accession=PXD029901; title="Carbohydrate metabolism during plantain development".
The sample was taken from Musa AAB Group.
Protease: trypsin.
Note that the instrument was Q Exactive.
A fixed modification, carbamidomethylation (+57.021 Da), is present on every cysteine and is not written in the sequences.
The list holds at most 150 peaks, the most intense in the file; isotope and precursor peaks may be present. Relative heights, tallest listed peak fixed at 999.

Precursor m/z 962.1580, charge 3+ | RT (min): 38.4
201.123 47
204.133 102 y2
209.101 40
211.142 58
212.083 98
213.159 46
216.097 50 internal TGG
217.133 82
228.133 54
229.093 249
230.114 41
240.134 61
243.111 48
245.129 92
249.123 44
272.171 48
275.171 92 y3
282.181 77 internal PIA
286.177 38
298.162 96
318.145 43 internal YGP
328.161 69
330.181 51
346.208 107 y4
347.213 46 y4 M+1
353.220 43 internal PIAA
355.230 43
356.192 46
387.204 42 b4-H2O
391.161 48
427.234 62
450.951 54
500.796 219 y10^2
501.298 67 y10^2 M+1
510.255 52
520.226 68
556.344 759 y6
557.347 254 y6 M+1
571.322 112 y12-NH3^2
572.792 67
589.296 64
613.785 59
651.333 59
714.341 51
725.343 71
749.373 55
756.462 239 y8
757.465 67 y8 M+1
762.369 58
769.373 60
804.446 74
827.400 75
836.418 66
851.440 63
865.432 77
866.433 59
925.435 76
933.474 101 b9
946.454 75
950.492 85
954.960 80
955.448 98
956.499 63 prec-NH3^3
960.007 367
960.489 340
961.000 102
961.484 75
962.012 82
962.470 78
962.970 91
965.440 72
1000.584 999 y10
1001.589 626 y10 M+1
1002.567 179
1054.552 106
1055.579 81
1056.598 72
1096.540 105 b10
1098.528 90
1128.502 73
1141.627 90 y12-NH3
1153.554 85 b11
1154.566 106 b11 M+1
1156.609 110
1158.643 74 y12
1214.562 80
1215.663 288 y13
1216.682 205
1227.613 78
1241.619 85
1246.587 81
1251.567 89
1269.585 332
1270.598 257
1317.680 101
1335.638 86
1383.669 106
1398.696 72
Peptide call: LGFSTNNKAYGPFGNTGGTPFSLPIAAGK (90%)
Mods: none | Formula: C132H198N34O39 | Theoretical neutral mass: 2883.4555 Da | Precursor mass error: -1.2 ppm | Explained intensity: 43% | Bonds covered: 11 of 28 | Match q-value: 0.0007 | Protein match: (wild Malaysian banana) hypothetical protein (GSMUA_228920.1, A0A804KI35) | Order taken from the database: L1-A9, P12-T16, G18-T19, P20-F21, S22-L23, P24-I25, G28-K29